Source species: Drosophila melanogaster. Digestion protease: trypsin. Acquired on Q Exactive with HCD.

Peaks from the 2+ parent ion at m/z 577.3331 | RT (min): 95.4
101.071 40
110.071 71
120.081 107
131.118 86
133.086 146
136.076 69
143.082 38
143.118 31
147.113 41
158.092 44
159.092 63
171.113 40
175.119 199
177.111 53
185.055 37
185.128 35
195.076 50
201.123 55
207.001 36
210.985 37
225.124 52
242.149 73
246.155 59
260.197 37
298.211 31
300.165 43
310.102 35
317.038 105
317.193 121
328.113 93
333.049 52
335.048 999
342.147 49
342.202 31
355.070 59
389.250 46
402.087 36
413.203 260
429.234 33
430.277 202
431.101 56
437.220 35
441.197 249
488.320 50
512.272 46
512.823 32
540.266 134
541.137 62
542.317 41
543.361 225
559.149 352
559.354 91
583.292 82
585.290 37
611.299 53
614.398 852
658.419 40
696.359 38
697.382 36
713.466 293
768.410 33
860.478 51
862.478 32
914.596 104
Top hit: [Gln->pyro-Glu]-QTDLVALLAAR (confidence 99%)
Chemical formula: C51H88N14O16 | Intensity explained: 46% | Precursor neutral mass: 1152.652 Da | Residues whose order the peaks leave open: Q1-D3
Assignments: y(6) (614.398); y(7) (713.466); a(4) (413.203); b(4) (441.197); y(5) (543.361); y(4) (430.277); y(1) (175.119); b(5) (540.266); y(3) (317.193); b(3) (328.113); y(2) (246.155); b(6) (611.299); b(2)-H2O (195.076); a(5) (512.272); y(1)-NH3 (158.092); y(3)-NH3 (300.165); imm(Q) (101.071); b(3)-H2O (310.102); internal TDLV (429.234); internal ALL (298.211)